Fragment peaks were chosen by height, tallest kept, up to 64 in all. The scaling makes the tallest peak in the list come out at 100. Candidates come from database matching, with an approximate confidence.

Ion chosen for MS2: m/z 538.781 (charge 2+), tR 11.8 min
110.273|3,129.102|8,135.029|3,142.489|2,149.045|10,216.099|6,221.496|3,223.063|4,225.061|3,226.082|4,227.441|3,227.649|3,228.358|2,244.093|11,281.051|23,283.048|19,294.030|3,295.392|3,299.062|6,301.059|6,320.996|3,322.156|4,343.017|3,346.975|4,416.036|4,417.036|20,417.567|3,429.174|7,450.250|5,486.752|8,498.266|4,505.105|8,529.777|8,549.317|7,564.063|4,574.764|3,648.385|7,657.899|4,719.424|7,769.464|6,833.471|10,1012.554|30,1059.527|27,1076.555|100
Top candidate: NENAVVKRM[Oxidation] (near certain)
Modifications: oxidation on M9
Chemical formula: C43H77N15O15S
Calculated mass: 1075.5444 Da
Share of listed intensity explained: 44%
Protein: Receptor-interacting serine/threonine-protein kinase 1 (RIPK1, Q13546)
Position in protein: 310-318
Organism: Homo sapiens
Stretches of unproven order: N1-E2, R8-M9
Assignments:
110.273|3 "none",129.102|8 "none",135.029|3 "none",142.489|2 "none",149.045|10 "none",216.099|6 "a2",221.496|3 "none",223.063|4 "none",225.061|3 "none",226.082|4 "b2-H2O",227.441|3 "none",227.649|3 "none",228.358|2 "none",244.093|11 "b2",281.051|23 "none",283.048|19 "none",294.030|3 "none",295.392|3 "none",299.062|6 "none",301.059|6 "none",320.996|3 "none",322.156|4 "y2",343.017|3 "none",346.975|4 "none",416.036|4 "none",417.036|20 "none",417.567|3 "none",429.174|7 "b4",450.250|5 "y3",486.752|8 "none",498.266|4 "none",505.105|8 "none",529.777|8 "parent-H2O(2+)",549.317|7 "y4",564.063|4 "none",574.764|3 "none",648.385|7 "y5",657.899|4 "none",719.424|7 "y6",769.464|6 "y7-CH4SO",833.471|10 "y7",1012.554|30 "none",1059.527|27 "none",1076.555|100 "parent"

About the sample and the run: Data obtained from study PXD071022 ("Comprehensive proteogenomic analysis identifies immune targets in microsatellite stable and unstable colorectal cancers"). Sample source (organism): Homo sapiens. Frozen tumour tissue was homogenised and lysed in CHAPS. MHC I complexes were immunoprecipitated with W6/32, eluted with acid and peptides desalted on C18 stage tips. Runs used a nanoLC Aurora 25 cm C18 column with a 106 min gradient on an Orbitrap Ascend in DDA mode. Conditions of this sample: material: primary tumor tissue (sigmoid colon); clinical group: colon adenocarcinoma; extract: HLA class I peptides (W6/32 immunoprecipitation). No protease was used to prepare these peptides. Mass spectrometer: Orbitrap Ascend.